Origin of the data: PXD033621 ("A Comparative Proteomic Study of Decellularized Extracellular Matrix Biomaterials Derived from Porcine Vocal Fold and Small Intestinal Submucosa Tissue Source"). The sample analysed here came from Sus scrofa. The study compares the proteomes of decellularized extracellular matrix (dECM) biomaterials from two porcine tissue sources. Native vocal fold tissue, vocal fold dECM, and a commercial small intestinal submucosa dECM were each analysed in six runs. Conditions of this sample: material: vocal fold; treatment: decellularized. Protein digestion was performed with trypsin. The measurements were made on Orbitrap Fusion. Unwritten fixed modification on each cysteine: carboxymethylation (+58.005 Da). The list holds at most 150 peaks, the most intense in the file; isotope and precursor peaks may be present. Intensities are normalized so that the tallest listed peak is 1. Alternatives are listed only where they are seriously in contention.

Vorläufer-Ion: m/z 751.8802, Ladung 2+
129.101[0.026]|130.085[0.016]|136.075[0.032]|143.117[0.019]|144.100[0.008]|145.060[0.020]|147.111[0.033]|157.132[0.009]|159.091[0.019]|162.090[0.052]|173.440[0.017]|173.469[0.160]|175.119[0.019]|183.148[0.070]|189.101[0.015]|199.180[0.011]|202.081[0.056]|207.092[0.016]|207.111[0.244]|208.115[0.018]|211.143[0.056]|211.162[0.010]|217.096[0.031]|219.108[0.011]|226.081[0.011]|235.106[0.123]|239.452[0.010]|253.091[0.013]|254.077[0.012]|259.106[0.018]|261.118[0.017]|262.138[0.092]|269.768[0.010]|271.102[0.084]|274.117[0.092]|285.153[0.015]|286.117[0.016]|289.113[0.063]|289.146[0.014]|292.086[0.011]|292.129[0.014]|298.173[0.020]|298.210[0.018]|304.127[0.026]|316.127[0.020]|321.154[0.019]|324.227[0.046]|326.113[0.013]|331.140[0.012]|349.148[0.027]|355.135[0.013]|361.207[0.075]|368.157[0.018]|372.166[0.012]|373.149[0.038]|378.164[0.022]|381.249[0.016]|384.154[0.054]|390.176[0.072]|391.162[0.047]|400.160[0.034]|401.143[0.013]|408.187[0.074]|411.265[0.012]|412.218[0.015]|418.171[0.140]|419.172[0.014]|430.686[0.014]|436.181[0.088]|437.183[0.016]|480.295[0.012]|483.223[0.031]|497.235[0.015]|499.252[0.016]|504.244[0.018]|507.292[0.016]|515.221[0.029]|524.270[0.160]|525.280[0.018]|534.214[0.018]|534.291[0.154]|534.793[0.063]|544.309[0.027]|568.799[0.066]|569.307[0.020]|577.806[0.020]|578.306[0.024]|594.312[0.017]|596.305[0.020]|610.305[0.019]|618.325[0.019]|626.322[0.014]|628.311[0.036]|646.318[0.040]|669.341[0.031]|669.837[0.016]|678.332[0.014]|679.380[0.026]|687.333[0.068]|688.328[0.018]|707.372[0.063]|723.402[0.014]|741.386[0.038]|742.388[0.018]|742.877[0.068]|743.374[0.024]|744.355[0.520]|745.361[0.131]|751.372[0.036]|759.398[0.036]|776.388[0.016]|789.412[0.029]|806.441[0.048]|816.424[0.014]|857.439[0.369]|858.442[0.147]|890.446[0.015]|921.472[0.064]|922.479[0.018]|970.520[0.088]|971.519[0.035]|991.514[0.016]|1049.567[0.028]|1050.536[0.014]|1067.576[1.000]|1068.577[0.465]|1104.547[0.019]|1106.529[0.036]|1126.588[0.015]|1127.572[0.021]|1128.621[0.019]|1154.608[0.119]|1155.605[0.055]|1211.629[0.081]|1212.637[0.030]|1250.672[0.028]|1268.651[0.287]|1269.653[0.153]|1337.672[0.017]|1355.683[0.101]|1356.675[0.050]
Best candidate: FSGGSPILGYYVDK (confidence 50%); alternatively FSGGSPIIGYYVDK (confidence 50%)
The I/L forms fit the peaks equally well.
Precursor neutral mass: 1501.746 Da
Peaks accounted for (top candidate):
- y1-18, 129.101
- y1-17, 130.085
- immonium Y, 136.075
- SG internal, 145.060
- y1, 147.111
- PI-28 internal, 183.148
- SGG internal, 202.081
- a2, 207.111
- a2 isotope, 208.115
- PI internal, 211.143
- b2-18, 217.096
- b2, 235.106
- y2, 262.138
- b3-18, 274.117
- SGGS internal, 289.113
- b3, 292.129
- SPI internal, 298.173
- a4, 321.154
- PIL internal, 324.227
- b4-18, 331.140
- b4, 349.148
- y3, 361.207
- YVD internal, 378.164
- PILG internal, 381.249
- GYY internal, 384.154
- a5, 408.187
- b5-18, 418.171
- b5-18 isotope, 419.172
- b5, 436.181
- b5 isotope, 437.183
- GYYV internal, 483.223
- LGYY internal, 497.235
- b6-18, 515.221
- y4, 524.270
- y9-18^2, 525.280
- y9^2, 534.291
- y9^2 isotope, 534.793
- PILGY internal, 544.309
- y10-18^2, 568.799
- y10^2, 577.806
- y10^2 isotope, 578.306
- a7, 618.325
- b7-18, 628.311
- b7, 646.318
- y13-18^2, 669.341
- y13-18^2 isotope, 669.837
- y5, 687.333
- PILGYY internal, 707.372
- b8-18, 741.386
- b8-18 isotope, 742.388
- precursor-18^2, 742.877
- precursor-18^2 isotope, 743.374
- y6, 744.355
- y6 isotope, 745.361
- b8, 759.398
- b9, 816.424
- y7, 857.439
- y7 isotope, 858.442
- y8, 970.520
- y8 isotope, 971.519
- y9-18, 1049.567
- y9, 1067.576
- y9 isotope, 1068.577
- y10, 1154.608
- y10 isotope, 1155.605
- y11, 1211.629
- y11 isotope, 1212.637
- y12, 1268.651
- y12 isotope, 1269.653
- y13-18, 1337.672
- y13, 1355.683
- y13 isotope, 1356.675